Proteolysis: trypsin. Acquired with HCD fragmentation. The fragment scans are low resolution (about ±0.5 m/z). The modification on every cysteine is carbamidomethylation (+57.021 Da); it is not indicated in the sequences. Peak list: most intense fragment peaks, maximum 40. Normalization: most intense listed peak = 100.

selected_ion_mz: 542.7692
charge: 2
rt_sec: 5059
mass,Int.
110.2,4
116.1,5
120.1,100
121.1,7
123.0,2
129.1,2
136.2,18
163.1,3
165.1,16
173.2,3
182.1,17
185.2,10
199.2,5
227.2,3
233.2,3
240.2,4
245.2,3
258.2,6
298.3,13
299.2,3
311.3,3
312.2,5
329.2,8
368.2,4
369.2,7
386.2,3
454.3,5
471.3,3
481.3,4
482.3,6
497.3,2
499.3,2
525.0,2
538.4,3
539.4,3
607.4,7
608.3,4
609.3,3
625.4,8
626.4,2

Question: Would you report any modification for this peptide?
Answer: No modifications to list.

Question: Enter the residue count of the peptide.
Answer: It contains 10 residues.

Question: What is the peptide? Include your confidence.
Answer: QEAGLGSLFY (0.99)

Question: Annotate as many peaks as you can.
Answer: 120.1 [F immonium]; 136.2 [Y immonium]; 182.1 [y(1)]; 165.1 [y(1)-NH3]; 329.2 [y(2) or b(3)]; 625.4 [b(7)-H2O]; 369.2 [b(4)-NH3]; 258.2 [b(2)]; 482.3 [b(5)-NH3]; 312.2 [b(3)-NH3]; 240.2 [b(2)-H2O]; 481.3 [b(5)-H2O]; 368.2 [b(4)-H2O]; 386.2 [b(4)]; 538.4 [b(6)-H2O]; 499.3 [b(5)]

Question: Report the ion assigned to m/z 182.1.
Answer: That's y(1) at m/z 182.1, in other words the last residue (Y), charge 1+.

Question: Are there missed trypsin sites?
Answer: None were missed.

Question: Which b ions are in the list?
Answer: b2, b4 and b5.

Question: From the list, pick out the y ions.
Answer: y1.